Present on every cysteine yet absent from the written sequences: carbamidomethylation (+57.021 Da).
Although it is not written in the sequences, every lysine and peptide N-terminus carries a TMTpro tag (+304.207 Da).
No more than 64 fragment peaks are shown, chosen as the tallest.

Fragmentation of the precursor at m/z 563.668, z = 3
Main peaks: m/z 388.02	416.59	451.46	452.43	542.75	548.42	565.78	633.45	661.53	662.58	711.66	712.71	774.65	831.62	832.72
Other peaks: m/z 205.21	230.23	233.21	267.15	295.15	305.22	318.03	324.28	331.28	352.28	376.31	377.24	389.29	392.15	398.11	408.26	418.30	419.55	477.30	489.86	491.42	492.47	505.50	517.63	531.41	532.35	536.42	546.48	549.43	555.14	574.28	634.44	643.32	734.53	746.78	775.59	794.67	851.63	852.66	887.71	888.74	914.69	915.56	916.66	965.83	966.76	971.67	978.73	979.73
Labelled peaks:
451.46,y1
711.66,y3
376.31,b1
491.42,b2
548.42,b3
661.53,b4
774.65,b5
388.02,b5^2+
831.62,b6
416.59,b6^2+
978.73,b7
489.86,b7^2+
546.48,y2-H2O
633.45,a4
452.43,y1 iso1
549.43,b3 iso1
662.58,b4 iso1
775.59,b5 iso1
979.73,b7 iso1
Best hit: ADGLLGM(+15.99)FLK [0.99]
Formula: C65[13C]14H131N13[15N]4O20S; Intensity explained: 63%; Protein: Isoform 2 of ER membrane protein complex subunit 1 (Emc1, Q8C7X2-2); Observed mass: 1687.982 Da; Order not shown by the fragments: F8-L9

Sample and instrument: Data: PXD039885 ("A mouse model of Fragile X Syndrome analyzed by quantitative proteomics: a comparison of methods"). The sample was taken from Mus musculus. Sample conditions: material: cerebellum; tmt mix: wild type and Fmr1 knockout. Cleavage enzyme: trypsin. MS2 spectra: HCD, acquired on Orbitrap Eclipse. Fragments were measured at unit resolution, so match them within 0.5 m/z.